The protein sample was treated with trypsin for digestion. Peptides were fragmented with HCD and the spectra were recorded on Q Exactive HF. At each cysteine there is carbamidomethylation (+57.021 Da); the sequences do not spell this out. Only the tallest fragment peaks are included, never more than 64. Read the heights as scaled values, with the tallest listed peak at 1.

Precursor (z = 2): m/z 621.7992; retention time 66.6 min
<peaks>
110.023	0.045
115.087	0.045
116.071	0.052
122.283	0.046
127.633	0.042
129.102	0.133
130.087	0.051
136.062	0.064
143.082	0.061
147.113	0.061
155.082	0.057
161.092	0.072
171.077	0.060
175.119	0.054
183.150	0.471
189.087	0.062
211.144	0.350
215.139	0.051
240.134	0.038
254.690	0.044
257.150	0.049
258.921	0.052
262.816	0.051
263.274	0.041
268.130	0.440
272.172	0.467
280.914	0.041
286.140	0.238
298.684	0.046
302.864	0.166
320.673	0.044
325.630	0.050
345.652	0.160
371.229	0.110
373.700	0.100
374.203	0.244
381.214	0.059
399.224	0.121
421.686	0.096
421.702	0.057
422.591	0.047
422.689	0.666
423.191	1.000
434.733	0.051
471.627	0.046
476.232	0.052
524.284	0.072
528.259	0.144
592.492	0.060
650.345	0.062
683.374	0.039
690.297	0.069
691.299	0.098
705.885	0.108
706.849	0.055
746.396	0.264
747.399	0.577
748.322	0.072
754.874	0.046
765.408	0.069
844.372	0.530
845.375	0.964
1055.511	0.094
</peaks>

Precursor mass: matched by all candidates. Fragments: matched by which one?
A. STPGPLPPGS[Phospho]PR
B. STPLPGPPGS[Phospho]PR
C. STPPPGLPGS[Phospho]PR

B (STPLPGPPGS[Phospho]PR).

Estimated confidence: 0.99
Annotated peaks:
internal PG: 155.082
a2: 161.092
b2-18: 171.077
y1: 175.119
internal PL-28: 183.150
b2: 189.087
internal PL: 211.144
b3-18: 268.130
y2: 272.172
b3: 286.140
y6^2+: 345.652
a4: 371.229
y8-98^2+: 373.700
b4-18: 381.214
b4: 399.224
y8^2+: 422.689
b7: 650.345
y6: 690.297
y8-98: 746.396
b8: 747.399
y8: 844.372